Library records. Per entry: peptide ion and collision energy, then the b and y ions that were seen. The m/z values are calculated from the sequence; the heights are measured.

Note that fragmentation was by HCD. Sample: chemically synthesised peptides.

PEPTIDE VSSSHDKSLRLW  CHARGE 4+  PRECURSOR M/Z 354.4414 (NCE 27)
187.108	3	b2
205.097	8	y1
318.181	3	y2
337.703	2	y5(2+)
352.198	5	y8(3+)
381.209	9	y9(3+)
401.750	5	y6(2+)
404.223	5	b11(3+)
410.219	18	y10(3+)
439.230	52	y11(3+)
459.264	7	y7(2+)
474.282	19	y3
527.793	45	y8(2+)
571.309	100	y9(2+)
587.366	25	y4
605.831	13	b11(2+)
614.825	96	y10(2+)
674.398	42	y5
802.493	17	y6
917.520	26	y7

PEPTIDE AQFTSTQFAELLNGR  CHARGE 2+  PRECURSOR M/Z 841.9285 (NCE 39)
175.119	31	y1
200.103	100	b2
232.140	27	y2
346.183	23	y3
347.171	21	b3
448.219	5	b4
459.267	20	y4
535.251	3	b5
572.352	36	y5
636.299	2	b6
701.394	19	y6
772.431	38	y7
919.500	44	y8
1047.558	18	y9
1148.606	23	y10
1235.638	34	y11
1336.686	24	y12
1337.674	8	b12
1483.754	16	y13

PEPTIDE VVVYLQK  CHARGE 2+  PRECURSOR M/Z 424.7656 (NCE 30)
147.113	6	y1
199.144	56	b2
275.171	25	y2
298.213	4	b3
325.697	2	y5(2+)
388.255	31	y3
551.319	35	y4
650.387	100	y5
749.456	20	y6

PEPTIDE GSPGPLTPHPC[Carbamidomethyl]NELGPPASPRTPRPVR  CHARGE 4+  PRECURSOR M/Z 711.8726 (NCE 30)
145.061	8	b2
175.119	6	y1
242.114	3	b3
299.135	10	b4
444.262	10	y12(3+)
463.269	5	y13(3+)
500.963	5	y14(3+)
610.320	3	b7
617.362	5	y11(2+)
665.889	23	y12(2+)
667.686	94	y18(3+)
694.399	38	y13(2+)
707.372	19	b8
713.373	17	y19(3+)
741.032	1	b22(3+)
745.724	58	y20(3+)
750.942	15	y14(2+)
779.406	32	y21(3+)
815.463	5	y15(2+)
817.101	16	y22(3+)
844.431	7	b9
849.452	80	y23(3+)
868.459	100	y24(3+)
872.484	8	y16(2+)
900.810	31	y25(3+)
952.500	3	y17(2+)
1001.026	24	y18(2+)
1118.082	8	y20(2+)

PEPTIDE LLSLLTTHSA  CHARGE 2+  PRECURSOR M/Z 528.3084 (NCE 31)
177.087	3	y2
227.175	54	b2
314.146	22	y3
314.207	26	b3
415.194	13	y4
427.292	5	b4
516.241	31	y5
629.325	39	y6
742.409	17	y7
829.441	100	y8
942.525	11	y9

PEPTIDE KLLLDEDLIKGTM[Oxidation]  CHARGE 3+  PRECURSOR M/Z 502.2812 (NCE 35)
166.053	39	y1
242.186	16	b2
267.101	9	y2
283.154	4	y5(2+)
324.122	17	y3
339.696	4	y6(2+)
355.270	26	b3
414.229	1	b7(2+)
452.217	86	y4
468.354	23	b4
470.771	1	b8(2+)
527.313	2	b9(2+)
565.301	100	y5
583.381	35	b5
678.385	20	y6
712.424	15	b6
793.412	12	y7
827.451	78	b7
940.535	13	b8
1037.482	2	y9
1053.619	5	b9

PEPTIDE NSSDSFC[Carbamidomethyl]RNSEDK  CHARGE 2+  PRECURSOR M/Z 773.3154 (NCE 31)
147.113	80	y1
202.082	76	b2
262.140	100	y2
404.141	19	b4
571.748	64	y9(2+)
629.262	20	y10(2+)
672.778	83	y11(2+)
716.294	84	y12(2+)
748.358	16	y6
908.389	25	y7
1055.458	18	y8
1142.490	52	y9
1257.516	45	y10
1284.491	52	b11
1344.548	41	y11
1399.518	69	b12

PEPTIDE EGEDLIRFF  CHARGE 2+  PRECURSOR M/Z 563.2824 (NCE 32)
166.086	13	y1
187.071	12	b2
313.155	11	y2
316.114	2	b3
431.141	4	b4
469.256	79	y3
470.250	14	y7(2+)
544.225	2	b5
582.340	100	y4
695.424	42	y5
810.451	57	y6
813.410	5	b7
939.493	14	y7
960.479	2	b8
996.515	13	y8